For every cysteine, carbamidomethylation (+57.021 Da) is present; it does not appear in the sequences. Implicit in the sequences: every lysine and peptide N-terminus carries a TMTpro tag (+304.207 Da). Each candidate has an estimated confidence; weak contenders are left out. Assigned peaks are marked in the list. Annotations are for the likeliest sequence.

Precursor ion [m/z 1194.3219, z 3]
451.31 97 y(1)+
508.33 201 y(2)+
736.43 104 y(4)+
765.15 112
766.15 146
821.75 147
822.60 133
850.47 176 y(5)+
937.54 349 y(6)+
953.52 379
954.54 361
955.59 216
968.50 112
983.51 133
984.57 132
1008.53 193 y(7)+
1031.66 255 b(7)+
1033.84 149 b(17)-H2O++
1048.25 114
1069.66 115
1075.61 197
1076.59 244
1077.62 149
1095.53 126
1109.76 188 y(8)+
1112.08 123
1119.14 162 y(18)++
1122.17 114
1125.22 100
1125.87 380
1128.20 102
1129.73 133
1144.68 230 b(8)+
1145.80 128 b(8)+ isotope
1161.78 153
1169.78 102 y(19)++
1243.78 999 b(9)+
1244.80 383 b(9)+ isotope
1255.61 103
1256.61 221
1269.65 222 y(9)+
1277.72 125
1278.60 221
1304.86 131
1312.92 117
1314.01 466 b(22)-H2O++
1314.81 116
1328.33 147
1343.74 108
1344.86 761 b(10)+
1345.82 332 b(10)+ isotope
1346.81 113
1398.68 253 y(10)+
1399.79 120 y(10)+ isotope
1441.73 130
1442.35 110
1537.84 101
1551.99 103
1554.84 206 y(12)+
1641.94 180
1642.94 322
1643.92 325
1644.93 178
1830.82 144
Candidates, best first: {"VLSTLNVLVTPELLETGVECTASNDLGK": "99%"}
Calculated monoisotopic mass: 3579.9567 Da; Explained intensity: 47%; Protein: Cell surface glycoprotein MUC18 (MCAM, P43121); Protein's organism: Homo sapiens; Measured neutral mass: 3579.944 Da; Residues the ladder does not order: V1-V7, P11-T16, G17-V18, D25-L26

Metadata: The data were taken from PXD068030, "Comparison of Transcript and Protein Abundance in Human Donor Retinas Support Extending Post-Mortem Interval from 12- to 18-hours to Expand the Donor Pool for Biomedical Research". The specimen is from Homo sapiens. Recorded for this sample: material: retina (macular punch inferior to fovea); mixed in multiplex: post-mortem interval 12 h and 18 h, 7 donors; fraction: high pH fraction 31% acetonitrile. Protein cleavage by trypsin. Precursors were fragmented using CID; instrument: Orbitrap Eclipse. Fragment masses are of low resolution, good to about 0.5 m/z.